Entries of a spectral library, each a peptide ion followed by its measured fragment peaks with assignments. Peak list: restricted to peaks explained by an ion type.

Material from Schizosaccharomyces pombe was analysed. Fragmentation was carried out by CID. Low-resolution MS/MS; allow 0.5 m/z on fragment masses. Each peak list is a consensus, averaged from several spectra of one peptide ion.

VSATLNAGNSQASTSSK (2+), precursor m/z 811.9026
321.2(0.10) <y3>;
422.3(0.14) <y4>;
454.3(0.13) <b5-H2O>;
472.3(0.12) <b5>;
509.3(0.32) <y5>;
568.5(0.13) <b6-H2O>;
569.4(0.13) <b6-NH3>;
580.4(0.30) <y6>;
586.4(0.09) <b6>;
639.4(0.16) <b7-H2O>;
657.4(0.11) <b7>;
683.4(0.20) <y14^2>;
708.5(0.16) <y7>;
719.0(0.15) <y15^2>;
795.3(0.46) <y8>;
803.1(0.34) <precursor-H2O^2>;
909.5(0.21) <y9>;
910.6(0.11) <y9 M+1>;
949.4(0.16) <y10-NH3>;
966.4(1.00) <y10>;
967.5(0.24) <y10 M+1>;
1015.4(0.03) <a11>;
1037.4(0.54) <y11>;
1038.5(0.17) <y11 M+1>;
1043.4(0.07) <b11>;
1096.5(0.11) <b12-H2O>;
1114.5(0.10) <b12>;
1134.5(0.13) <y12-NH3>;
1151.5(0.95) <y12>;
1152.5(0.29) <y12 M+1>;
1183.6(0.08) <b13-H2O>;
1201.4(0.07) <b13>;
1247.6(0.08) <y13-NH3>;
1264.5(0.13) <y13>;
1285.5(0.07) <b14-NH3>
ID confidence: 0.99

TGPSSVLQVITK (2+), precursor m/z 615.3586
248.2(0.08) <y2>;
325.2(0.04) <b4-H2O>;
361.3(0.09) <y3>;
412.3(0.02) <b5-H2O>;
460.4(0.13) <y4>;
511.3(0.12) <b6-H2O>;
527.4(0.11) <y10-H2O^2>;
529.3(0.07) <b6>;
536.4(1.00) <y10^2>;
571.4(0.03) <y5-NH3>;
588.4(0.25) <y5>;
589.5(0.05) <y5 M+1>;
624.4(0.06) <b7-H2O>;
642.4(0.04) <b7>;
701.5(0.49) <y6>;
702.5(0.10) <y6 M+1>;
752.4(0.04) <b8-H2O>;
770.4(0.04) <b8>;
800.5(0.21) <y7>;
801.5(0.05) <y7 M+1>;
851.4(0.04) <b9-H2O>;
869.4(0.11) <b9>;
887.5(0.18) <y8>;
888.6(0.05) <y8 M+1>;
964.5(0.05) <b10-H2O>;
974.5(0.06) <y9>;
982.5(0.16) <b10>;
983.5(0.06) <b10 M+1>;
1065.5(0.02) <b11-H2O>;
1071.7(0.03) <y10>;
1083.5(0.05) <b11>
ID confidence: 0.99

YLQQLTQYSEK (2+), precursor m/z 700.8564
249.2(0.09) <a2>;
277.2(0.07) <b2>;
363.2(0.19) <y3>;
405.3(0.09) <b3>;
516.3(0.05) <b4-NH3>;
526.3(0.36) <y4>;
527.4(0.06) <y4 M+1>;
533.3(0.08) <b4>;
554.0(0.73) <y9-H2O^2>;
562.9(0.28) <y9^2>;
619.3(0.08) <y10^2>;
628.3(0.07) <b5-H2O>;
629.3(0.10) <b5-NH3>;
646.4(0.34) <b5>;
647.5(0.11) <b5 M+1>;
654.3(0.28) <y5>;
655.3(0.07) <y5 M+1>;
691.7(0.55) <precursor-H2O^2>;
729.4(0.05) <b6-H2O>;
730.3(0.08) <b6-NH3>;
747.4(0.08) <b6>;
755.4(1.00) <y6>;
756.5(0.19) <y6 M+1>;
850.4(0.05) <y7-H2O>;
857.4(0.06) <b7-H2O>;
868.4(0.44) <y7>;
869.4(0.11) <y7 M+1>;
875.4(0.11) <b7>;
876.5(0.05) <b7 M+1>;
978.4(0.06) <y8-H2O>;
979.5(0.10) <y8-NH3>;
996.5(0.50) <y8>;
997.5(0.14) <y8 M+1>;
1038.5(0.12) <b8>;
1107.5(0.11) <b9-H2O or y9-NH3>;
1124.5(0.23) <y9>;
1125.6(0.10) <b9>;
1254.6(0.06) <b10>
ID confidence: 0.99

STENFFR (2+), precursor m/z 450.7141
175.2(0.02) <y1>;
189.1(0.05) <b2>;
300.2(0.04) <b3-H2O>;
322.3(0.08) <y2>;
432.5(0.12) <b4>;
441.8(1.00) <precursor-H2O^2>;
469.3(0.04) <y3>;
562.2(0.02) <b5-NH3>;
579.2(0.02) <b5>;
583.3(0.12) <y4>;
584.4(0.02) <y4 M+1>;
712.3(0.33) <y5>;
713.4(0.05) <y5 M+1>;
726.3(0.02) <b6>
ID confidence: 0.99

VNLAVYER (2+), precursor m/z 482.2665
197.1(0.05) <b2-NH3>;
214.1(0.30) <b2>;
299.2(0.07) <a3>;
304.2(0.06) <y2>;
327.3(0.26) <b3>;
381.3(0.25) <b4-NH3>;
398.3(0.21) <b4>;
467.2(0.77) <y3>;
473.0(0.75) <precursor-H2O^2>;
497.4(0.16) <b5>;
566.3(0.73) <y4>;
567.3(0.05) <y4 M+1>;
637.3(1.00) <y5>;
638.4(0.07) <y5 M+1>;
660.4(0.04) <b6>;
750.4(0.82) <y6>;
751.4(0.07) <y6 M+1>;
864.4(0.06) <y7>
ID confidence: 0.99